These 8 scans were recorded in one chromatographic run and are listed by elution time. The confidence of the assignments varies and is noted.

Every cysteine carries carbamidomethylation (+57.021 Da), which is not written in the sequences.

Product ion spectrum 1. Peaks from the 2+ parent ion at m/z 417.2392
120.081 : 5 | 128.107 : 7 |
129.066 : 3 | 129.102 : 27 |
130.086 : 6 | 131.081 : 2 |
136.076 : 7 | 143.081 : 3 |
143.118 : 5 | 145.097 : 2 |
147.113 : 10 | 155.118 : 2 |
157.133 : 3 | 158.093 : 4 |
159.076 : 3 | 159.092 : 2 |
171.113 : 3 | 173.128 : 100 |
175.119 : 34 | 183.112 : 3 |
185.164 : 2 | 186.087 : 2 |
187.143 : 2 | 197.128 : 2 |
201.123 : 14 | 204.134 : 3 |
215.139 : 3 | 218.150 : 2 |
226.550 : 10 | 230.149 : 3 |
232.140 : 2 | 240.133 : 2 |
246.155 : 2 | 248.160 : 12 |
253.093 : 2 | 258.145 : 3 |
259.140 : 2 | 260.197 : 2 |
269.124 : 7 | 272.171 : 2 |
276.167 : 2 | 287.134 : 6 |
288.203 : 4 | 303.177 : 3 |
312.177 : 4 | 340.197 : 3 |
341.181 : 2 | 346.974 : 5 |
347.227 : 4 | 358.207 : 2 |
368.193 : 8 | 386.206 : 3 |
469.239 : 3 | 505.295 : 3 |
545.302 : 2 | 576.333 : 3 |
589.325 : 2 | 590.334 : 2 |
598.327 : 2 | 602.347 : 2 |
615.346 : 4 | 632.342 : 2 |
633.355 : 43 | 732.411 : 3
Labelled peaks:
y1: 147.113
y2: 248.160
y3: 347.227
y5: 505.295
y6: 576.333
y7: 633.355
b2: 201.123
b3: 258.145
b5: 386.206
y1-H2O: 129.102
y1-NH3: 130.086
y7-H2O: 615.346
y8-NH3^2+: 358.207
b2-H2O: 183.112
b3-H2O: 240.133
b5-H2O: 368.193
b6-H2O: 469.239
a2: 173.128
a3: 230.149
int. GA: 129.066
int. GT-CO: 131.081
int. GT: 159.076
int. GAG: 186.087
int. GAGT: 287.134
Leading candidate: TVGAGTVTK, firm, 98%

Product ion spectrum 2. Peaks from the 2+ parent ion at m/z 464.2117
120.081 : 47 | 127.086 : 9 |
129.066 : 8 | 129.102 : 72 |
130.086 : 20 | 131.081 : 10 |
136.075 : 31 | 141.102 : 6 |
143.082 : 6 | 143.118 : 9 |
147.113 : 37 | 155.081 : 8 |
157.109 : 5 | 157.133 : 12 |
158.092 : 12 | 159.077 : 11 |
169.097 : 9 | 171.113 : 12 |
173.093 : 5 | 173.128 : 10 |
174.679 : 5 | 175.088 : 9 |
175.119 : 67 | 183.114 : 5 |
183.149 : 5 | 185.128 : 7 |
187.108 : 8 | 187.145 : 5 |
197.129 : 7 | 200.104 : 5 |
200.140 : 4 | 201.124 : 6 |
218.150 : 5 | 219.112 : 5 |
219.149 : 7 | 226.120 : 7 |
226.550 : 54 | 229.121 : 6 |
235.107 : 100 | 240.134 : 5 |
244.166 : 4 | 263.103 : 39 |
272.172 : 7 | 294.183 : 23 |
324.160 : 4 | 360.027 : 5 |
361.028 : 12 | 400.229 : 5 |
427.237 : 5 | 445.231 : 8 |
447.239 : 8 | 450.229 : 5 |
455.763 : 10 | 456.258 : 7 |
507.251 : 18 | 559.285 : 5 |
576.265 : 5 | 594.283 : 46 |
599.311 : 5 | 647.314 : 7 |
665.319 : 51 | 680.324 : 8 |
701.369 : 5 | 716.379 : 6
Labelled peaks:
y1: 175.119
y4: 450.229
y5: 507.251
y6: 594.283
y7: 665.319
b2: 263.103
y1-H2O: 157.109
y1-NH3: 158.092
y7-H2O: 647.314
y7-H2O^2+: 324.160
a2: 235.107
int. AS-CO: 131.081
int. AS: 159.077
int. FA: 219.112
immonium F: 120.081
Leading candidate: DFASGTSSR, good, 90%

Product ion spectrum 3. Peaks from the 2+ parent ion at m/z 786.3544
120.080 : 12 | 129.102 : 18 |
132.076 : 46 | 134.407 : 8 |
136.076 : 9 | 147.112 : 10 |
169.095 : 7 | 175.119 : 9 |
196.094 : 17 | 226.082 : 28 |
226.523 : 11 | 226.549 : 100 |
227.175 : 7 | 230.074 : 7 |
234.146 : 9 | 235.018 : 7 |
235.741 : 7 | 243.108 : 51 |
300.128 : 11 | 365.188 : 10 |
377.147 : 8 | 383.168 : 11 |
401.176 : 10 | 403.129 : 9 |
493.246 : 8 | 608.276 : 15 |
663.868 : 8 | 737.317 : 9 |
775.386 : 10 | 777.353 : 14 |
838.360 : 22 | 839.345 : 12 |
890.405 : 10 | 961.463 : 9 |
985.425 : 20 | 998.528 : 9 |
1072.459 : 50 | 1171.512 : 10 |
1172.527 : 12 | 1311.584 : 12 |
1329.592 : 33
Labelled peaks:
y1: 147.112
y2: 234.146
y3: 365.188
y4: 493.246
y5: 608.276
y6: 737.317
y7: 838.360
y8: 985.425
y9: 1072.459
y10: 1171.512
y12: 1329.592
b2: 243.108
b3: 300.128
b4: 401.176
y1-H2O: 129.102
y12-H2O: 1311.584
b2-NH3: 226.082
b4-H2O: 383.168
prec-H2O^2+: 777.353
immonium F: 120.080
Leading candidate: NQGTVSFTEDQMSK, firm, 99%

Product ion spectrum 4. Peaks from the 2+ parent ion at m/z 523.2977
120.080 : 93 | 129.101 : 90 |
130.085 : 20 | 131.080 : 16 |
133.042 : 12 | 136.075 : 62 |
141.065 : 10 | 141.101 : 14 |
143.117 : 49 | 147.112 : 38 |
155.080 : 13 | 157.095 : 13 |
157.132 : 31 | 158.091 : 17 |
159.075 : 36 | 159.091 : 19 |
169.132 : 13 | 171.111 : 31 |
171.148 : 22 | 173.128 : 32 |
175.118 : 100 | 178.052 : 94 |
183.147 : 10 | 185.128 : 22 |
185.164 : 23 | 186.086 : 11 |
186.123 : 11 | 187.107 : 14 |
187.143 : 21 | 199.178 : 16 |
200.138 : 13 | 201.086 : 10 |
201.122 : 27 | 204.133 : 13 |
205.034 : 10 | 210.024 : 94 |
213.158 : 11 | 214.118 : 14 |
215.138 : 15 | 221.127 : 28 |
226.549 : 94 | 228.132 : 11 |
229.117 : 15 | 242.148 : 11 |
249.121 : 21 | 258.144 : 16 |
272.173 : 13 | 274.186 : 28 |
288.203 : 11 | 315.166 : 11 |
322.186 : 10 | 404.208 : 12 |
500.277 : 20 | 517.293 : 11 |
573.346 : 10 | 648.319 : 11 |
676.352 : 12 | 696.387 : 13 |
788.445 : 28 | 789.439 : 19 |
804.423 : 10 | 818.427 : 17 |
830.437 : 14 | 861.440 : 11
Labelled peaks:
y1: 147.112
y2: 204.133
y4: 404.208
y5: 517.293
y8: 788.445
b2: 159.075
b3: 258.144
b4: 315.166
y1-H2O: 129.101
y1-NH3: 130.085
y2-H2O: 186.123
y2-NH3: 187.107
b2-H2O: 141.065
a2: 131.080
Leading candidate: TGVGTLIAEGK, tentative, 45%; TGVGTLLAEGK, tentative, 45%
The I/L forms fit the peaks equally well.

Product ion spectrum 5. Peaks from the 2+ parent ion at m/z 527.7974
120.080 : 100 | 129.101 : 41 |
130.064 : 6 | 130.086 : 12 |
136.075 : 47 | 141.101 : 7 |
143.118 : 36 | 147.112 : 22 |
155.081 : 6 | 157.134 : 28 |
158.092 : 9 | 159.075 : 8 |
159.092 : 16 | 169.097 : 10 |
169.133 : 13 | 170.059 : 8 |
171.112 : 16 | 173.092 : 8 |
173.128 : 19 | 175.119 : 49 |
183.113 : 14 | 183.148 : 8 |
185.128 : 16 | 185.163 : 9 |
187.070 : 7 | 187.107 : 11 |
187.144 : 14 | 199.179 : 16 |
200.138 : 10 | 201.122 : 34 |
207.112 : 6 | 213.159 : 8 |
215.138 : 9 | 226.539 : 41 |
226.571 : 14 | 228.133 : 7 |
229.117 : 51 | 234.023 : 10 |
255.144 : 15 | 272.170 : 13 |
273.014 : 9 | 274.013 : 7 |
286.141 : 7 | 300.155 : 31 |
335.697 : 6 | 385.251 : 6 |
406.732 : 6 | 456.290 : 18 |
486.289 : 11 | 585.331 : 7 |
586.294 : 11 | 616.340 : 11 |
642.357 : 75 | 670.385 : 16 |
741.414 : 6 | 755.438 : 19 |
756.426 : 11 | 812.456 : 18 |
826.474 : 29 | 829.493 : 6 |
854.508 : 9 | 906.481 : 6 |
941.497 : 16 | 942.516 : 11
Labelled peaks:
y1: 175.119
y2: 272.170
y3: 385.251
y4: 456.290
y5: 585.331
y6: 642.357
y7: 755.438
y8: 826.474
y9: 941.497
b2: 229.117
b3: 300.155
y1-NH3: 158.092
y2-NH3: 255.144
a2: 201.122
Leading candidate: LDALGEALPR, firm, 99%

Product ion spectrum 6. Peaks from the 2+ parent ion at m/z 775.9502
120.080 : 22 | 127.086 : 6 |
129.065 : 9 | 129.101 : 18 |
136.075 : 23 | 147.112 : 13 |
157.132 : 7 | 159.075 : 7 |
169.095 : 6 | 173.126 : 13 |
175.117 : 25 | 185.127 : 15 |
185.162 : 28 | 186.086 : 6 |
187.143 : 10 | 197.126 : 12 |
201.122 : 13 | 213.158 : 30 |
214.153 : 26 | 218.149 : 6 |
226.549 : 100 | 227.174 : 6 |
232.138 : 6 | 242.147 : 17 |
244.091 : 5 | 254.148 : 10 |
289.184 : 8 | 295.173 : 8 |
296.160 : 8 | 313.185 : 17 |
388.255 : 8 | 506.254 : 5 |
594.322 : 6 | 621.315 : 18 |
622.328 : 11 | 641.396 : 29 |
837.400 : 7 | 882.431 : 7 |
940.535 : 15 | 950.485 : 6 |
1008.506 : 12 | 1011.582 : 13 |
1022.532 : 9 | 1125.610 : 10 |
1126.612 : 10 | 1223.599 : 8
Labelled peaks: -
Leading candidate: not identified

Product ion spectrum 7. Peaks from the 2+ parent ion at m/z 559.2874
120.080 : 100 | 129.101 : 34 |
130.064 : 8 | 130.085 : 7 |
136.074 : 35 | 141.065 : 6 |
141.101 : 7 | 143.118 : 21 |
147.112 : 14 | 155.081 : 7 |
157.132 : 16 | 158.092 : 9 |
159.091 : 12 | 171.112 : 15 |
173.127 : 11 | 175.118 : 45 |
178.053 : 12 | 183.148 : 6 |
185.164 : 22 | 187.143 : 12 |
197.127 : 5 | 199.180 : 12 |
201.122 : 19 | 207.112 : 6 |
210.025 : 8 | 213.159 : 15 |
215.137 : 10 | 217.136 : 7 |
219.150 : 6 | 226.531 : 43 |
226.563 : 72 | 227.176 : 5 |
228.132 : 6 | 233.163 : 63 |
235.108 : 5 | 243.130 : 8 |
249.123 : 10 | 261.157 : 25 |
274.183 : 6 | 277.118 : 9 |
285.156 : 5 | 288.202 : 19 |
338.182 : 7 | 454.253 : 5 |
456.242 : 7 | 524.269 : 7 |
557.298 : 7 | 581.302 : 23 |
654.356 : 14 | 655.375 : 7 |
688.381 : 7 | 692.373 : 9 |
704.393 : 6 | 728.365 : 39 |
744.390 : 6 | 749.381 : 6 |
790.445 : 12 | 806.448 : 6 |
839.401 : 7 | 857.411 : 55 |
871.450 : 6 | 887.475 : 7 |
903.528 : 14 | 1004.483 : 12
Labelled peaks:
y1: 175.118
y2: 338.182
y5: 581.302
y6: 728.365
y7: 857.411
y8: 1004.483
b2: 261.157
y1-NH3: 158.092
y7-H2O: 839.401
a2: 233.163
int. FE-CO: 249.123
int. FE: 277.118
immonium F: 120.080
immonium Y: 136.074
Leading candidate: LFEFGSVYR, good, 95%

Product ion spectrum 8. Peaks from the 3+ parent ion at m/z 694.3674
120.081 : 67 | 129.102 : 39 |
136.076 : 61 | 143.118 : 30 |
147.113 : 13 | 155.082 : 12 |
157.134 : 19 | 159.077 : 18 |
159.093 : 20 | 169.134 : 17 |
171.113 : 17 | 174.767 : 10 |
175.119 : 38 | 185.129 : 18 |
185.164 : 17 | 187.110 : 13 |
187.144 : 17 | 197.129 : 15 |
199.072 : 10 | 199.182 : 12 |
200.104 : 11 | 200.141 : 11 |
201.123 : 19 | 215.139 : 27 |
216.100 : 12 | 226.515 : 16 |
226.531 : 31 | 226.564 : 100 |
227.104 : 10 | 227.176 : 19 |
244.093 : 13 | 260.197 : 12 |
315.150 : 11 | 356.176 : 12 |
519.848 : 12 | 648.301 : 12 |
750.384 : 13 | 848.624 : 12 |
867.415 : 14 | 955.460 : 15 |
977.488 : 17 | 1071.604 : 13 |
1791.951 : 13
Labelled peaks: -
Leading candidate: no peptide assigned

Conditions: Proteins recovered from the wall material of a royal tomb were analysed by metaproteomics, without prior assumptions, to identify proteins and their taxonomic origins and so reconstruct the materials used in consecration rituals. One wall sample was prepared with short or long SDS-PAGE migration, with or without cysteine-modifying reagents. Conditions of this sample: material: tomb wall material. Enzyme used for proteolysis: trypsin. The peptides were measured on Orbitrap Exploris 480.